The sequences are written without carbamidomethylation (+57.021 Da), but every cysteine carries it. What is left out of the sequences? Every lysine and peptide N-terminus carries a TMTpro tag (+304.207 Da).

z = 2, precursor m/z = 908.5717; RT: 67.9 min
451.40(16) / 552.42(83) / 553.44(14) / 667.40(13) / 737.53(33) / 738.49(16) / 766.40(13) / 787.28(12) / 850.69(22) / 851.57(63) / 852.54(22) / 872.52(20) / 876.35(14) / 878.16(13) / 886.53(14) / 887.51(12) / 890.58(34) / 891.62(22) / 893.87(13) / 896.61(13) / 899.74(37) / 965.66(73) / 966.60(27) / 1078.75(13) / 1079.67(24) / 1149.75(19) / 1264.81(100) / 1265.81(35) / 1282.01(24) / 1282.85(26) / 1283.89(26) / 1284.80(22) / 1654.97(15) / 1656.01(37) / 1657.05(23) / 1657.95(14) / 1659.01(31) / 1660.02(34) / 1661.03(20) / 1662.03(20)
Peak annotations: 451.40 -> y1+, 552.42 -> y2+, 667.40 -> y3+, 738.49 -> y4+, 851.57 -> y5+, 966.60 -> y6+, 1079.67 -> y7+, 737.53 -> b1+, 850.69 -> b2+, 965.66 -> b3+, 1078.75 -> b4+, 1149.75 -> b5+, 1264.81 -> b6+, 899.74 -> precursor-H2O++, 553.44 -> y2+ iso1, 852.54 -> y5+ iso1, 1265.81 -> b6+ iso1
Best candidate: KLDLADTK (prob. 99%)
Chemical formula: C63[13C]21H145N13[15N]6O23 | Mass error: +0.1 ppm | Matched intensity: 56% | Residues the ladder does not order: none

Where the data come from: The origin of the sample is Rattus norvegicus. Experimental condition: material: neurointermediate lobe of pituitary; strain: Sprague Dawley; fraction: 12. Digestion protease: trypsin. Instrument: Orbitrap Fusion Lumos, CID. Fragment m/z values are accurate only to about 0.5.